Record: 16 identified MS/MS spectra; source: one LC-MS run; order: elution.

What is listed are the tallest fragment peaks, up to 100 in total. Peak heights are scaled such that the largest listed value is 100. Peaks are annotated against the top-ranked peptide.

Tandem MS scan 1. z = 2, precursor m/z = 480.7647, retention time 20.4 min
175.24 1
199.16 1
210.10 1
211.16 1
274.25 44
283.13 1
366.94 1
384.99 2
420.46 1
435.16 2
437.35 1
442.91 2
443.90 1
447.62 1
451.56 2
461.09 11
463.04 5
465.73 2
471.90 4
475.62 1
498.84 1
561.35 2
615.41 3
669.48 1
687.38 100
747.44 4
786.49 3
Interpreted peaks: 274.25: y2 | 471.90: p-H2O^2 | 561.35: y5 | 687.38: b7 | 747.44: y7 | 786.49: b8
Likeliest peptide: GRSVTADVR
Confidence: very strong, 98%
Modified residues: none | Monoisotopic mass: 959.5148 Da | Mass error: +0.0 ppm | Intensity explained: 78% | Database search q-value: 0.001

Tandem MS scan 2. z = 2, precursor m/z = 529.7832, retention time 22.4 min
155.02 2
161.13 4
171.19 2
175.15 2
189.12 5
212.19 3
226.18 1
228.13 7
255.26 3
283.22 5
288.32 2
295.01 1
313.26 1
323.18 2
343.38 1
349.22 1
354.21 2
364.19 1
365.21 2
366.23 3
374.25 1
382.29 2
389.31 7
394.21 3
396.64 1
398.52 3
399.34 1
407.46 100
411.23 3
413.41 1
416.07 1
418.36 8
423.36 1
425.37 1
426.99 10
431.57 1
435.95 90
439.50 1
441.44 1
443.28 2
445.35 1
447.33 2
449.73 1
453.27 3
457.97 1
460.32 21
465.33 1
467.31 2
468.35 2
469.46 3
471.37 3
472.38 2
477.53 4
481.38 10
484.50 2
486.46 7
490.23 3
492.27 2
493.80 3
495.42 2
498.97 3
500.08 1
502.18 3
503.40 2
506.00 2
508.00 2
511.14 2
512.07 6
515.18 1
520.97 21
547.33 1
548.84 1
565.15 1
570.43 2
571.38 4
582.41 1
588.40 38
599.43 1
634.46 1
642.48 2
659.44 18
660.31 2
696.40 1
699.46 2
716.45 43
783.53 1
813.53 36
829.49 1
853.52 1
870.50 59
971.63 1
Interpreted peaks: 161.13: a2 | 171.19: b2-H2O | 175.15: y1 | 189.12: b2 | 228.13: b3-H2O | 389.31: y3 | 407.46: y8^2 | 426.99: y9-H2O^2 | 435.95: y9^2 | 453.27: b6-H2O | 460.32: y4 | 471.37: b6 | 486.46: y10^2 | 520.97: p-H2O^2 | 588.40: y5 | 659.44: y6 | 660.31: y6+i | 699.46: y7-NH3 | 716.45: y7 | 813.53: y8 | 870.50: y9
Likeliest peptide: STGPGAQATIR
Confidence: very strong, 99%
Modified residues: none | Monoisotopic mass: 1057.5516 Da | Mass error: +0.2 ppm | Intensity explained: 77% | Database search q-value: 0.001

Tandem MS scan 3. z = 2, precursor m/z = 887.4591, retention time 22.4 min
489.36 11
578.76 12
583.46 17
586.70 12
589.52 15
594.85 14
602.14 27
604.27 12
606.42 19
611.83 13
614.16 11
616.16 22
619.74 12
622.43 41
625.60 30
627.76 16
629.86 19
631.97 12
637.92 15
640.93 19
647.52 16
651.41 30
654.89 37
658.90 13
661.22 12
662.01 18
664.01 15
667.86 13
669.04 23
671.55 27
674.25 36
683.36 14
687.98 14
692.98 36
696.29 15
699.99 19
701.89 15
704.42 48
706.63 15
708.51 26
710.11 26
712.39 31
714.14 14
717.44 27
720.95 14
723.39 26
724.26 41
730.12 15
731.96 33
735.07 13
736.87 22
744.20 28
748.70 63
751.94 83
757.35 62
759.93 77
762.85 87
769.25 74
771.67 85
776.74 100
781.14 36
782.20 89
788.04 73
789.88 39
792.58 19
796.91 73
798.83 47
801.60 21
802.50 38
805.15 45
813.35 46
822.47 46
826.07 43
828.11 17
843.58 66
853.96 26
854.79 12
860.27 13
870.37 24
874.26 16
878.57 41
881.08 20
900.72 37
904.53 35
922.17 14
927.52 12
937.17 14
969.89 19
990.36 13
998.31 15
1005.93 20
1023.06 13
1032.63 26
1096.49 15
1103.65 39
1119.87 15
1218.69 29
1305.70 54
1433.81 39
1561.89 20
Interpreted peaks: 489.36: y4 | 671.55: b6 | 717.44: y13^2 | 870.37: b8 | 878.57: p-H2O^2 | 904.53: y8 | 1032.63: y9 | 1103.65: y10 | 1218.69: y11 | 1305.70: y12 | 1433.81: y13 | 1561.89: y14
Likeliest peptide: VIQQSDAKQSAENISR
Confidence: very strong, 99%
Modified residues: none | Monoisotopic mass: 1772.9017 Da | Mass error: +1.1 ppm | Intensity explained: 12% | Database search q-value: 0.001

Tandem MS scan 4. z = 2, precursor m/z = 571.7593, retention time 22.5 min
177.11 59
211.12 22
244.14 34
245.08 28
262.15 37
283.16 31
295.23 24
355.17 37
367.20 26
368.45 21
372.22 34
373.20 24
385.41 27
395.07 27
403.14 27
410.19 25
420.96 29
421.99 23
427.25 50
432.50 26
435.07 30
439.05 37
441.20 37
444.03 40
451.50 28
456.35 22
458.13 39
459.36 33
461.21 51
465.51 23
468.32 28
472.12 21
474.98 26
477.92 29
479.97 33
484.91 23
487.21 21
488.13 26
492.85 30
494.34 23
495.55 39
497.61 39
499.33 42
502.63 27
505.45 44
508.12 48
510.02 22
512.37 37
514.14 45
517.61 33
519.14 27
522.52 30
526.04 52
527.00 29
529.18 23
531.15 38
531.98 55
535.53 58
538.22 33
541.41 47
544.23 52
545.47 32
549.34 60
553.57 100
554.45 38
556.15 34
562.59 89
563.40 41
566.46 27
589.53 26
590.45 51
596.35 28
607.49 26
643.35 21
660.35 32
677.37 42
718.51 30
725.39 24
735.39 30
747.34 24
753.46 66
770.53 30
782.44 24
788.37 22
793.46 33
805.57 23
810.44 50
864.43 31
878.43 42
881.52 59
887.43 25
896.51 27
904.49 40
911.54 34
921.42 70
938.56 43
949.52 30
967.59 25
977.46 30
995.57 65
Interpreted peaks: 177.11: a2 | 262.15: y2 | 590.45: b5 | 735.39: b6-H2O | 753.46: b6 | 810.44: y6 | 881.52: b7 | 938.56: y7
Likeliest peptide: GFQKEYQQD
Confidence: very strong, 98%
Modified residues: none | Monoisotopic mass: 1141.5040 Da | Mass error: +0.0 ppm | Intensity explained: 11% | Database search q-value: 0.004

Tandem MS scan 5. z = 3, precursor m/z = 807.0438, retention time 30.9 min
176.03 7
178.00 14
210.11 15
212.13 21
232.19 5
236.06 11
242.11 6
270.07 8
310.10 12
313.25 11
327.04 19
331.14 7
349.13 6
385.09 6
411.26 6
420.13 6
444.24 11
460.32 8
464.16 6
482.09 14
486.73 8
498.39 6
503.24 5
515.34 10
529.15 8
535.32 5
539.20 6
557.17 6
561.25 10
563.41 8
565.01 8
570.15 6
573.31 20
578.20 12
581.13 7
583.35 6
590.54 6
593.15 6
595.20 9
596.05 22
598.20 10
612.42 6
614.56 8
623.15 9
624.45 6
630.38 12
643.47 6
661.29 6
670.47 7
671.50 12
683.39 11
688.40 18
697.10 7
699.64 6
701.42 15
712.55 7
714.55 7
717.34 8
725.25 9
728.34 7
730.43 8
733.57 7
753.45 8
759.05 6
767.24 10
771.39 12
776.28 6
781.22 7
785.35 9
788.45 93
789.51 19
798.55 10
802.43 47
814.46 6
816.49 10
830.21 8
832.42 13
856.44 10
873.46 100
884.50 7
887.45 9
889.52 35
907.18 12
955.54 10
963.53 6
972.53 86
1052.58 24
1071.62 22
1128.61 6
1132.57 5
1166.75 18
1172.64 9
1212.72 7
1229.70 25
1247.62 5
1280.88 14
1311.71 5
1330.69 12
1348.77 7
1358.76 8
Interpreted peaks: 232.19: y2 | 313.25: b3-H2O | 331.14: b3 | 444.24: b4 | 498.39: b5-NH3 | 515.34: b5 | 573.31: y5 | 596.05: b11^2 | 612.42: b6-H2O | 624.45: b12^2 | 630.38: b6 | 670.47: y6-H2O | 683.39: b7-H2O | 688.40: y6 | 701.42: b7 | 785.35: y7-NH3 or y15-H2O^2 | 802.43: y7 | 814.46: b8-H2O | 832.42: b8 | 856.44: y8-NH3 | 873.46: y8 | 955.54: y9-NH3 | 972.53: y9 | 1071.62: y10 | 1172.64: y11 | 1229.70: y12 | 1247.62: b12 | 1358.76: y13
Likeliest peptide: TTQIADAMNDEGTVVANDNNLGR
Confidence: very strong, 99%
Modified residues: none | Monoisotopic mass: 2418.1081 Da | Mass error: +0.6 ppm | Intensity explained: 41% | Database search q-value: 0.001

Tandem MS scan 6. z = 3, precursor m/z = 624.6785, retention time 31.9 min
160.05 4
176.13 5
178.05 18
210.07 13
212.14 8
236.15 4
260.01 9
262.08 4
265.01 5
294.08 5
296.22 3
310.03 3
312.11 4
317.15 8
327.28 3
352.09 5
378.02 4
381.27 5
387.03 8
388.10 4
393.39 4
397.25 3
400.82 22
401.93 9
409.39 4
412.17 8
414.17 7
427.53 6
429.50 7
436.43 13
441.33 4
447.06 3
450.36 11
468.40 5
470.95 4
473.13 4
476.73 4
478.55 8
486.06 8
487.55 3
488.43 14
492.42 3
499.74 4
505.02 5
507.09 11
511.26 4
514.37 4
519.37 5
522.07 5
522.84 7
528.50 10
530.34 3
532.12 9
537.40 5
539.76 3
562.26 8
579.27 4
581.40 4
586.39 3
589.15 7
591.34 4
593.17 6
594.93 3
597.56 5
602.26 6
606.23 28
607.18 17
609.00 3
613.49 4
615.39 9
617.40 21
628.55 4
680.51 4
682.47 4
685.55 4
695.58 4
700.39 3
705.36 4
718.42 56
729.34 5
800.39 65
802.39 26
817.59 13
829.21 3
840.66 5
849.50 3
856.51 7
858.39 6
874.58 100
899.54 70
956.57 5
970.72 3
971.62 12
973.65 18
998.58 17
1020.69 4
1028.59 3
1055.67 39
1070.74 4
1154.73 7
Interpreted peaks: 212.14: b2-H2O | 400.82: b7^2 | 450.36: b8^2 | 488.43: y4 | 528.50: b10^2 | 617.40: y5 | 718.42: y6 | 800.39: b7 | 817.59: y7 | 849.50: b16^2 | 874.58: y8 | 899.54: b8 | 973.65: y9 | 998.58: b9 | 1055.67: b10 | 1154.73: b11
Likeliest peptide: TQREVADVVGVTEVTIR
Confidence: very strong, 99%
Modified residues: none | Monoisotopic mass: 1871.0112 Da | Mass error: +1.3 ppm | Intensity explained: 48% | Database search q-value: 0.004

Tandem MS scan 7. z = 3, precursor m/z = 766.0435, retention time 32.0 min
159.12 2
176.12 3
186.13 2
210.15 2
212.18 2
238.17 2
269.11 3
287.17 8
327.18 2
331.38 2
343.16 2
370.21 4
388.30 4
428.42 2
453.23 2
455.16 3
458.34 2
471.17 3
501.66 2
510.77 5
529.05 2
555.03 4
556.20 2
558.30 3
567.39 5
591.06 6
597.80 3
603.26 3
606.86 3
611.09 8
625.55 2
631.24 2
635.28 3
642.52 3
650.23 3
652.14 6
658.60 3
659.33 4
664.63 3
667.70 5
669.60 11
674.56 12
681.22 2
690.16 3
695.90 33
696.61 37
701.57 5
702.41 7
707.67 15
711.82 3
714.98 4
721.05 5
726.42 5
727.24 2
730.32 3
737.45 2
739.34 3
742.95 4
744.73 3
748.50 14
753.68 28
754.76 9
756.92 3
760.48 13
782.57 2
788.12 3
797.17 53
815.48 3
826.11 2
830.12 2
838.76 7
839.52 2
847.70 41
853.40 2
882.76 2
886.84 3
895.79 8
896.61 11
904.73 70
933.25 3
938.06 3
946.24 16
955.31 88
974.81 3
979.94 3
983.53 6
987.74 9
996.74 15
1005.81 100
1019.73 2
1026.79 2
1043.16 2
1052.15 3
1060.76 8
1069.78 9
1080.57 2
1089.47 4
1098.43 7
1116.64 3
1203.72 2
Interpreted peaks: 159.12: b2 | 269.11: b3-H2O | 287.17: b3 | 370.21: b4-H2O | 471.17: b5-H2O | 603.26: b6 | 611.09: y10^2 | 674.56: y5 | 695.90: y12^2 | 753.68: y13^2 | 760.48: p-H2O^3 | 797.17: y14^2 | 847.70: y15^2 | 904.73: y16^2 | 946.24: y17-H2O^2 or b10-NH3 | 955.31: y17^2 | 996.74: y18-H2O^2 | 1005.81: y18^2 | 1069.78: y19^2
Likeliest peptide: TGQTTNTSDGLSNPFTTIERR
Confidence: very strong, 99%
Modified residues: none | Monoisotopic mass: 2295.1091 Da | Mass error: -0.2 ppm | Intensity explained: 59% | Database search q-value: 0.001

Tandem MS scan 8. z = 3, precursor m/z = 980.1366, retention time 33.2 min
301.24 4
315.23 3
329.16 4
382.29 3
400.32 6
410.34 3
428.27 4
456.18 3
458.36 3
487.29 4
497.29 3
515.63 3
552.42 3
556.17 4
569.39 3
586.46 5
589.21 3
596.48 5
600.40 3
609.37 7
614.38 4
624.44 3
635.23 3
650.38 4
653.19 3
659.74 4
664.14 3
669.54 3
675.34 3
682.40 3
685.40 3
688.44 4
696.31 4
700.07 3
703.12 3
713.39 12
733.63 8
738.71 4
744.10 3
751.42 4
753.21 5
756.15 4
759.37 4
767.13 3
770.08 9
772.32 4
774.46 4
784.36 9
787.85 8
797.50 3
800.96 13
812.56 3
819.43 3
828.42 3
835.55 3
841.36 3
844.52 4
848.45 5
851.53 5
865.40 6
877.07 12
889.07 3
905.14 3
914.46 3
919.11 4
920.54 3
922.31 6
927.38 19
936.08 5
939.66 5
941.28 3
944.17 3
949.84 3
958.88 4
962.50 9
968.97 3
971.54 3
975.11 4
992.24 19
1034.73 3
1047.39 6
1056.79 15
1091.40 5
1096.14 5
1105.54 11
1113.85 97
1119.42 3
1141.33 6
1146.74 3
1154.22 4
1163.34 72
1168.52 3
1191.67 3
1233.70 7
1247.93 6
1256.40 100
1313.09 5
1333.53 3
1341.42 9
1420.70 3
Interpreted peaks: 315.23: b4 | 428.27: b5 | 487.29: y5 | 614.38: b6 | 713.39: y7 or b7 | 733.63: y14^2 | 770.08: y22-H2O^3 or y22-NH3^3 | 784.36: y15^2 | 877.07: y17^2 | 927.38: y18^2 | 992.24: y19^2 | 1056.79: y20^2 | 1113.85: y21^2 or b21^2 | 1163.34: y22^2 | 1256.40: y23^2 | 1341.42: y25^2
Likeliest peptide: VGTGIWVNEETGETFTGGAYRPETPGGR
Confidence: very strong, 99%
Modified residues: none | Monoisotopic mass: 2937.3893 Da | Mass error: -0.5 ppm | Intensity explained: 54% | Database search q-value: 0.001

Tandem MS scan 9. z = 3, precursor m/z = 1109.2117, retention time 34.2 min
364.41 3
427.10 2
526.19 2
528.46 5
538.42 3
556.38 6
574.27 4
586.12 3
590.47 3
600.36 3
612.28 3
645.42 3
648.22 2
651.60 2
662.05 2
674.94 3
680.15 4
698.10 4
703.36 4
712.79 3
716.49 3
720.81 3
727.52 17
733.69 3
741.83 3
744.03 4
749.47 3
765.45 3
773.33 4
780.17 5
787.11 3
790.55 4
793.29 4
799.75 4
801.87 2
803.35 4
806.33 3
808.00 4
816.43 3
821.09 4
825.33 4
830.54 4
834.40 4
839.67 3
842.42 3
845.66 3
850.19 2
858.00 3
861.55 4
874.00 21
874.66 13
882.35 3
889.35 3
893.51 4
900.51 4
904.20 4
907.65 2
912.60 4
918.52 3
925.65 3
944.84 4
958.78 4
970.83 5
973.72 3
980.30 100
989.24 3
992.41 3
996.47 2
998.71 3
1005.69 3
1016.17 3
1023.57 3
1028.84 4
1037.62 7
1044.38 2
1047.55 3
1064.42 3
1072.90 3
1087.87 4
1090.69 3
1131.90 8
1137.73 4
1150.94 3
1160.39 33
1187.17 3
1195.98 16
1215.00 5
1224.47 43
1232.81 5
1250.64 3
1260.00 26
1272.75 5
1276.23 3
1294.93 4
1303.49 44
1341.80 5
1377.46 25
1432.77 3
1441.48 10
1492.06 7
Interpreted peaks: 574.27: b5 | 727.52: y6 | 842.42: y7 | 874.00: y17^2 | 980.30: y19^2 | 998.71: y9 | 1064.42: b11 | 1160.39: y23^2 | 1195.98: y24^2 | 1224.47: y25^2 | 1260.00: y26^2 | 1303.49: y27^2 | 1441.48: y29^2
Likeliest peptide: LTETEFSAGAGSTDPDSTTVGFVGGVDSPVIRR
Confidence: very strong, 99%
Modified residues: none | Monoisotopic mass: 3324.6110 Da | Mass error: +0.7 ppm | Intensity explained: 49% | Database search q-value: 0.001

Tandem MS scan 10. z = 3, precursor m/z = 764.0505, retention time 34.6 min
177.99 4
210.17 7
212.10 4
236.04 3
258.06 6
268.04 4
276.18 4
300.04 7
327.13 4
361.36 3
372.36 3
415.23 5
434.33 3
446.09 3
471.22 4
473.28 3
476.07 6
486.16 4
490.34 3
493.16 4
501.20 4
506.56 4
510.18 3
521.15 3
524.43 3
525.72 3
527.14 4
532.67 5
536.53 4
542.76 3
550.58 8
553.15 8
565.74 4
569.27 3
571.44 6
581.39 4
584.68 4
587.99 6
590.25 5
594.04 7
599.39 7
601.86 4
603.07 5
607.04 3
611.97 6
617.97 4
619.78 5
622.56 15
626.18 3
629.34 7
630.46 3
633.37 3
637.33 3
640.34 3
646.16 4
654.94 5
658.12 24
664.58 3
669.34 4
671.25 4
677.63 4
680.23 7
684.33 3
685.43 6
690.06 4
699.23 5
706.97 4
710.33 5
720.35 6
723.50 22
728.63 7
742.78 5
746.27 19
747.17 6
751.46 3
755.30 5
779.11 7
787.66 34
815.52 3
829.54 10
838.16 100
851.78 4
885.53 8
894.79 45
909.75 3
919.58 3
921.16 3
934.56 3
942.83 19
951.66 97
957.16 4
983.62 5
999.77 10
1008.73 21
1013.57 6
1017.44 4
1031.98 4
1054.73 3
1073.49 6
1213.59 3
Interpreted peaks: 276.18: b3 | 550.58: y10^2 | 553.15: b11^2 or y16-H2O^3 | 622.56: y12^2 | 658.12: y13^2 | 723.50: y14^2 | 787.66: y15^2 | 815.52: y7 | 838.16: y16^2 or b17^2 | 885.53: y17-H2O^2 | 894.79: y17^2 | 942.83: y18-H2O^2 or y18-NH3^2 | 951.66: y18^2
Likeliest peptide: GSMLNLTQMAGSVGQQAVRGER
Confidence: very strong, 99%
Modified residues: none | Monoisotopic mass: 2289.1318 Da | Mass error: -0.9 ppm | Intensity explained: 48% | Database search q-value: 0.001

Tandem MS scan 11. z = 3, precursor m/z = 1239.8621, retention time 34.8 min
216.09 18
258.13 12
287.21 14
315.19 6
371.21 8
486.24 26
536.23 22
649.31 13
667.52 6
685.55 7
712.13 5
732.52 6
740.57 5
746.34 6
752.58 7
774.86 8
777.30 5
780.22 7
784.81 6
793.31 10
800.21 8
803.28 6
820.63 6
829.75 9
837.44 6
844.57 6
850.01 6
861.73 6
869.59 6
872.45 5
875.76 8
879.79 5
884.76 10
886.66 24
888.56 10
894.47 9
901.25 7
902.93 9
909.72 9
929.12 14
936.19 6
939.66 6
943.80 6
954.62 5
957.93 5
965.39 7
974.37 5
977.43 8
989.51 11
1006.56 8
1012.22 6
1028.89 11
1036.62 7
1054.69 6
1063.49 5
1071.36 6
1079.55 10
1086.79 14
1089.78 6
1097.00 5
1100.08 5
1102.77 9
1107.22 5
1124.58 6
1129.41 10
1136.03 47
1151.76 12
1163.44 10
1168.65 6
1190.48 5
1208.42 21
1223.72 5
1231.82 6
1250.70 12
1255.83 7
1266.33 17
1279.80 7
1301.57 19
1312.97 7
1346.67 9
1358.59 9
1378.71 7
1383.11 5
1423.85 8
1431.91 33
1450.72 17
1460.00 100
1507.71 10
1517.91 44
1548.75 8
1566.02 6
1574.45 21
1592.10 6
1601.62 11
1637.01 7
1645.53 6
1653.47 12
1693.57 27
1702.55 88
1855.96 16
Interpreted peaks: 216.09: b3 | 287.21: a4 | 315.19: b4 | 536.23: y5 | 649.31: y6 | 780.22: y7 | 894.47: y8 | 965.39: y9 | 1079.55: y10 | 1086.79: y20^2 | 1102.77: y30^3 or b21-H2O^2 | 1151.76: y21^2 | 1190.48: y11-H2O | 1208.42: y11 | 1450.72: y27-H2O^2 | 1460.00: y27^2 | 1653.47: y30^2 | 1702.55: y31^2
Likeliest peptide: SAGVPC(+57.02)LDGPYADIEDSDGFRESAENANMIGC(+57.02)DGK
Confidence: very strong, 99%
Modified residues: carbamidomethylation on C6 and carbamidomethylation on C32 | Monoisotopic mass: 3716.5665 Da | Mass error: -0.5 ppm | Intensity explained: 33% | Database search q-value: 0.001

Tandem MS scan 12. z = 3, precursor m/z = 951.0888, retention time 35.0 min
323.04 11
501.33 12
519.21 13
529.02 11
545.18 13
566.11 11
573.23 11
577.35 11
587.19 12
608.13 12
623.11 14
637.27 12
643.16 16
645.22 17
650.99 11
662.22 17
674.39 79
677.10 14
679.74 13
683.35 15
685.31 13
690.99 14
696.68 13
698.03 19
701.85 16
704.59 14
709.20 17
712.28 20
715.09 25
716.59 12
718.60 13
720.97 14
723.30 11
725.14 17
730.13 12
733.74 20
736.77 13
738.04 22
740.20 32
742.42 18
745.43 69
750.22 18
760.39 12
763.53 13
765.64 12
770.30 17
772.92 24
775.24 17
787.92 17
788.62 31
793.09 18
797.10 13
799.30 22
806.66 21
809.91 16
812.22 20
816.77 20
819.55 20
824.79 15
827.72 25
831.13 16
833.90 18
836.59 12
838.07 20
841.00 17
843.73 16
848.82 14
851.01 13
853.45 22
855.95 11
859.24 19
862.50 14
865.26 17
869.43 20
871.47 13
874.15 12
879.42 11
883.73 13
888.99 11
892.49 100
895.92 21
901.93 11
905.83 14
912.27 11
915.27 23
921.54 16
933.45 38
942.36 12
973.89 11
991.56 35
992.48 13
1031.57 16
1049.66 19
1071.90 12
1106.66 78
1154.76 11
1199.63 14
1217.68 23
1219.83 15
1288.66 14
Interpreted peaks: 519.21: b6 | 577.35: y5 | 674.39: y6 | 745.43: y7 | 853.45: y17^2 | 892.49: y8 | 901.93: y18^2 | 991.56: y9 | 1106.66: y10
Likeliest peptide: SSSADADGDADGPAAGTDAIDVFAPATTER
Confidence: very strong, 99%
Modified residues: none | Monoisotopic mass: 2850.2428 Da | Mass error: +0.6 ppm | Intensity explained: 22% | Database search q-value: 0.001

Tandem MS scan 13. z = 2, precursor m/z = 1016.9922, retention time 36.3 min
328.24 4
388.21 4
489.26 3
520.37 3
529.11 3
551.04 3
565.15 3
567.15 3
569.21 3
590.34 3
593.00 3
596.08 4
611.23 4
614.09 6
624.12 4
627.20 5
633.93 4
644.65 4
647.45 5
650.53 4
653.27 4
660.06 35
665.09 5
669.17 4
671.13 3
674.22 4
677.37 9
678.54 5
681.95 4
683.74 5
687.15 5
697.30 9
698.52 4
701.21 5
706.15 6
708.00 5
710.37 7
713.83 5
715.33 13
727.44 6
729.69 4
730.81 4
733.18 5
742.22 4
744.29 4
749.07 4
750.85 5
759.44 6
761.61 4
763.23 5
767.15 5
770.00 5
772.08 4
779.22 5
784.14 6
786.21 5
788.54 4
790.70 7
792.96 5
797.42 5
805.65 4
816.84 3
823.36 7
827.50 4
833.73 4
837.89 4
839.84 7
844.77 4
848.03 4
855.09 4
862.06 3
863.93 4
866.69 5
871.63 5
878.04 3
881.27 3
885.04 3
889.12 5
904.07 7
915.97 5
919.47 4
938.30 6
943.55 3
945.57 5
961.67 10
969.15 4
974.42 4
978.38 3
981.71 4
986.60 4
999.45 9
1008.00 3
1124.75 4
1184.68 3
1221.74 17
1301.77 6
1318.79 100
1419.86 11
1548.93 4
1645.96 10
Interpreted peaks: 388.21: b4 | 660.06: y12^2 | 677.37: y6 | 678.54: y6+i | 697.30: b7-H2O | 715.33: b7 | 790.70: y7 | 961.67: y9 | 1124.75: y10 | 1221.74: y11 | 1301.77: y12-NH3 | 1318.79: y12 | 1419.86: y13 | 1548.93: y14 | 1645.96: y15
Likeliest peptide: ASNDPETPPYGNIANAVFR
Confidence: very strong, 99%
Modified residues: none | Monoisotopic mass: 2031.9650 Da | Mass error: +2.4 ppm | Intensity explained: 40% | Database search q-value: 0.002

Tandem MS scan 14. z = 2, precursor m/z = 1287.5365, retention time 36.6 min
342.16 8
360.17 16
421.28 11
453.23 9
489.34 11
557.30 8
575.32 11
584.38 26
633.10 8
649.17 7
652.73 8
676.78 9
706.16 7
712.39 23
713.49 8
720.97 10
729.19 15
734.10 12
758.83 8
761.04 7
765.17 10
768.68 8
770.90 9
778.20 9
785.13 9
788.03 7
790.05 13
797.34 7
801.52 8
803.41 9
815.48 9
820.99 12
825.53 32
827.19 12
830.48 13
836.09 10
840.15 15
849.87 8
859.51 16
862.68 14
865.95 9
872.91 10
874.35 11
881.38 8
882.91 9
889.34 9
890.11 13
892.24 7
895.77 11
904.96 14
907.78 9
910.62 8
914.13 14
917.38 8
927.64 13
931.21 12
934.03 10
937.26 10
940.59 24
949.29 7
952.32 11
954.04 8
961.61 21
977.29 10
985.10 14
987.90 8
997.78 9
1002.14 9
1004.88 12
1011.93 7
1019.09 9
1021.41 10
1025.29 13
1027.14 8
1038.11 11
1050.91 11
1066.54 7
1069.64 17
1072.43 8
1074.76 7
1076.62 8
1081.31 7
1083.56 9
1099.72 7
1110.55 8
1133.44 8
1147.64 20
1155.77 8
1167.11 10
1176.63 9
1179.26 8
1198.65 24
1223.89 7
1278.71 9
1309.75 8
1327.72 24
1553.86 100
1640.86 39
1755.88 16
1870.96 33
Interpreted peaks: 342.16: b3-H2O | 360.17: b3 | 421.28: y3 | 489.34: b4 | 584.38: y4 | 712.39: y5 | 713.49: y5+i | 729.19: y11^2 | 801.52: b7-H2O | 820.99: y13^2 | 825.53: y6 | 917.38: b8-NH3 | 940.59: y7 | 1021.41: b9 | 1069.64: y8 | 1198.65: y9 | 1278.71: p-H2O^2 | 1309.75: y10-H2O | 1327.72: y10 | 1553.86: y12 | 1640.86: y13 | 1755.88: y14 | 1870.96: y15
Likeliest peptide: (+42.01)-STEESQDDSPEEEEDLQYFVR
Confidence: very strong, 99%
Modified residues: acetylation on the N-terminus | Monoisotopic mass: 2573.0565 Da | Mass error: +0.7 ppm | Intensity explained: 39% | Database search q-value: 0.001

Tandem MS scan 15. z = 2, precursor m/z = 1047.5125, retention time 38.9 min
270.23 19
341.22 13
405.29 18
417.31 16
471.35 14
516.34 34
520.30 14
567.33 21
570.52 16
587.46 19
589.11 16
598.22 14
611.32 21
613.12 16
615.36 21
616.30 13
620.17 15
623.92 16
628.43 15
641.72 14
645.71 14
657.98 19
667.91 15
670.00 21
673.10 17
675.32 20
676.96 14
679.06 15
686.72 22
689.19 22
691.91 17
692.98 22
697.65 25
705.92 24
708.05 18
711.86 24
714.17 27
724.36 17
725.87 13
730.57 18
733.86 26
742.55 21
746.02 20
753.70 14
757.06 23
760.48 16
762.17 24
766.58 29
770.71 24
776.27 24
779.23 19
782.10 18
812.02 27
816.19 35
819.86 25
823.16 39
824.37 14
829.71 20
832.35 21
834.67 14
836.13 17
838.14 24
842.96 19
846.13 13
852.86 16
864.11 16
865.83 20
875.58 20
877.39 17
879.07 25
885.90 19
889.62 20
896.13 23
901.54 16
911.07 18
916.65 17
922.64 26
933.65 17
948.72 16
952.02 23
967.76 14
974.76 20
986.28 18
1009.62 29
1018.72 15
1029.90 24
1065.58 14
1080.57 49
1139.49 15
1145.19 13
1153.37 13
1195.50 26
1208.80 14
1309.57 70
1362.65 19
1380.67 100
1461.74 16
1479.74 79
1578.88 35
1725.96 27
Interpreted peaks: 270.23: b3 | 405.29: y3 | 516.34: b5 | 520.30: y4 | 587.46: a6 | 615.36: b6 | 675.32: y6-NH3 | 823.16: y7 | 922.64: y8 | 1009.62: y9 | 1080.57: y10 | 1195.50: y11 | 1309.57: y12 | 1362.65: y13-H2O | 1380.67: y13 | 1461.74: y14-H2O | 1479.74: y14 | 1578.88: y15 | 1725.96: y16
Likeliest peptide: VGLVFVVANDASVMGDDETR
Confidence: very strong, 99%
Modified residues: none | Monoisotopic mass: 2093.0099 Da | Mass error: +0.3 ppm | Intensity explained: 30% | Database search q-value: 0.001

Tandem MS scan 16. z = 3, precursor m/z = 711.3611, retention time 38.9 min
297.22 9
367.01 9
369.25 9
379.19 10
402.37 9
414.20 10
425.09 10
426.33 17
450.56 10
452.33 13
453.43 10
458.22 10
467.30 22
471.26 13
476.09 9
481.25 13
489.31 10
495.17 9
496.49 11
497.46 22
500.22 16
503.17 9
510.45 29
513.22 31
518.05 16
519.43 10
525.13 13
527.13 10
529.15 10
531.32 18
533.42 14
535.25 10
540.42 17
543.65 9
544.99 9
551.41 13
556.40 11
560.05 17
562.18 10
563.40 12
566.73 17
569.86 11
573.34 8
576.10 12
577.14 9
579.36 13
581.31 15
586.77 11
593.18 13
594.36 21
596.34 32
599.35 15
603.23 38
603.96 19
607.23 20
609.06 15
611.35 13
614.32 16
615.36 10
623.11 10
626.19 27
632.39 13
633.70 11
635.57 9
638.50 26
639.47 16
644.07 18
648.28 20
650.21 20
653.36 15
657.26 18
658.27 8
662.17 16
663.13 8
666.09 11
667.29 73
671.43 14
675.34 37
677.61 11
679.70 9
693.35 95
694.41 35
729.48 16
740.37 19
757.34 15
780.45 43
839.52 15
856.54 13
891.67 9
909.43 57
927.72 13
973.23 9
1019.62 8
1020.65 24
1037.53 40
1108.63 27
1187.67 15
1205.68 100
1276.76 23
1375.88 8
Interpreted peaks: 414.20: b4-H2O | 467.30: y3 | 513.22: b10^2 or b5-H2O | 531.32: b5 | 579.36: y4-NH3 | 596.34: y4 | 603.23: y10^2 | 667.29: y5 | 729.48: a7 | 780.45: y6 | 839.52: b8-NH3 | 856.54: b8 | 909.43: y7 | 1037.53: y8 | 1108.63: y9 | 1205.68: y10 | 1276.76: y11
Likeliest peptide: EMGNVLLVAPAQEIAEYER
Confidence: very strong, 99%
Modified residues: none | Monoisotopic mass: 2131.0620 Da | Mass error: -0.2 ppm | Intensity explained: 32% | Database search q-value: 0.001

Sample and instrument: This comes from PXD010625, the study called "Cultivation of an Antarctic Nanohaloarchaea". The study cultivates the Antarctic nanohaloarchaeon Candidatus Nanohaloarchaeum antarcticus and shows it depends on the haloarchaeal host Halorubrum lacusprofundi. Proteomics of an enrichment co-culture rich in the nanohaloarchaeon assessed its metabolic pathways and the very large SPEARE protein. Protein from one culture was separated by gel electrophoresis into molecular-weight slices, and each slice was analysed. Cleaved with trypsin. Data acquired on Orbitrap Fusion Lumos. Low-resolution MS/MS; allow 0.5 m/z on fragment masses.